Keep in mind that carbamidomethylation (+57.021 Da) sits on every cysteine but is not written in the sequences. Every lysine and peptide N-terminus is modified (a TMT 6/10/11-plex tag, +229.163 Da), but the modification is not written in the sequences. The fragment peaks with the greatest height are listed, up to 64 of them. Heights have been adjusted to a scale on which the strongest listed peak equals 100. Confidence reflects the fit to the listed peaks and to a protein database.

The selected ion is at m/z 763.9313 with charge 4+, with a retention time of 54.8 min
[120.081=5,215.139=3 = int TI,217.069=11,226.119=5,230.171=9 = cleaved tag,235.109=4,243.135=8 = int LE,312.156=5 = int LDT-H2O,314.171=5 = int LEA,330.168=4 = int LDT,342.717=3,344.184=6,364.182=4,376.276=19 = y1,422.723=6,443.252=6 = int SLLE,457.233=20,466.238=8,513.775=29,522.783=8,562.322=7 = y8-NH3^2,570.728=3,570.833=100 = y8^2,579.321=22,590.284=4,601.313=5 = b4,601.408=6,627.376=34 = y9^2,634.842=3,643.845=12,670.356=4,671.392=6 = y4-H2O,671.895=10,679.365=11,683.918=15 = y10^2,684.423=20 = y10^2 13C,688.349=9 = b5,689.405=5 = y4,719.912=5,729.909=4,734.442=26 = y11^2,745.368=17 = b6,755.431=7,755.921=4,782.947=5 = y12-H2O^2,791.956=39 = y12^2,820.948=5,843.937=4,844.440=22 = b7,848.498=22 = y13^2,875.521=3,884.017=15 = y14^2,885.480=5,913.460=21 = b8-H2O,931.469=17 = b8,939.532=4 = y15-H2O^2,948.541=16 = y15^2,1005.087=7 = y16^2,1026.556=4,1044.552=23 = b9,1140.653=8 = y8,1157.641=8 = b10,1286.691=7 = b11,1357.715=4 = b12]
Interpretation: EGNASGVSLLEALDTILPPTRPTDK
Probability: 99%
Calculated monoisotopic mass: 3051.6858 Da
Precursor mass error: +3.4 ppm
Explained intensity: 70%
Backbone bonds with an ion: 16 of 24
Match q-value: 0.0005
Precursor neutral mass: 3051.696 Da

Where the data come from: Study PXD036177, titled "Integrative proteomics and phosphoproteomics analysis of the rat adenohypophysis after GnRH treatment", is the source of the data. The sample analysed here came from Rattus norvegicus. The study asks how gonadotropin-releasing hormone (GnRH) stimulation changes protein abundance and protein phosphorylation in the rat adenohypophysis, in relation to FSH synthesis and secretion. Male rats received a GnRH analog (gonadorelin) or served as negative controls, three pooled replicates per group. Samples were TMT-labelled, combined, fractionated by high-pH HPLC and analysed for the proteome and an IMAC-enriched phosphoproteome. Adenohypophysis lysed in 8 M urea, reduced, alkylated, trypsin digested, TMT labelled, high-pH reverse-phase fractionated, IMAC phosphopeptide enrichment; EASY-nLC 1200 nanoLC coupled to Q Exactive HF-X, DDA, MaxQuant. The sample: material: adenohypophysis; multiplexed conditions: negative control and GnRH (gonadorelin) treated. The proteins had been digested by trypsin. The experiment used HCD for fragmentation.